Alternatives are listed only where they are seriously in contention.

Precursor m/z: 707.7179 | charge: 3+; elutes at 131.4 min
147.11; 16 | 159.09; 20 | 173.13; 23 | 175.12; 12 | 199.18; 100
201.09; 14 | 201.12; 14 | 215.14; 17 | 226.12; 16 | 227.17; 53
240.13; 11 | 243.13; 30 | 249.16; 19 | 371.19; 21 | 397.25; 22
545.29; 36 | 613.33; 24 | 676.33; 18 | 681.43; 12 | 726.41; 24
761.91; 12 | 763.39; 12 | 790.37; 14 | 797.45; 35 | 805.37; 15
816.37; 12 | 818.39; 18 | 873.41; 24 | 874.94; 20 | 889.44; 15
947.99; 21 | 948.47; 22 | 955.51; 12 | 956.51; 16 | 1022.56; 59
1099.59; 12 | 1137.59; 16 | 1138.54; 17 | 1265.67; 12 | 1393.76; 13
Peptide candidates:
1. LILEQMQKDPQALSEHLK [99%]
Modifications: none; Elemental formula: C93H157N25O29S; Calculated monoisotopic mass: 2120.1300 Da; Mass error: +0.9 ppm; Residues whose order the peaks leave open: L3-Q7, P10-Q11, S14-E15, H16-L17
Labelled peaks:
m/z 147.11: y1+
m/z 173.13: internal LS-CO
m/z 199.18: a2+
m/z 201.12: internal LS
m/z 215.14: internal LE-CO
m/z 226.12: internal PQ
m/z 227.17: b2+
m/z 243.13: internal LE
m/z 371.19: internal LEQ
m/z 397.25: y3+
m/z 613.33: y5+
m/z 726.41: y6+
m/z 797.45: y7+
m/z 947.99: y16++
m/z 1022.56: y9+
m/z 1099.59: b9+
m/z 1137.59: y10+
m/z 1265.67: y11+

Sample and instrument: Species listed for the study: Macaca mulatta and Rattus norvegicus. Sample conditions: material: dorsolateral prefrontal cortex; time: 19.5 years of age; age group: aged, low tau phosphorylation; extract: heat-stable fraction, total lysate (unenriched). Digestion: trypsin. Source instrument: Q Exactive.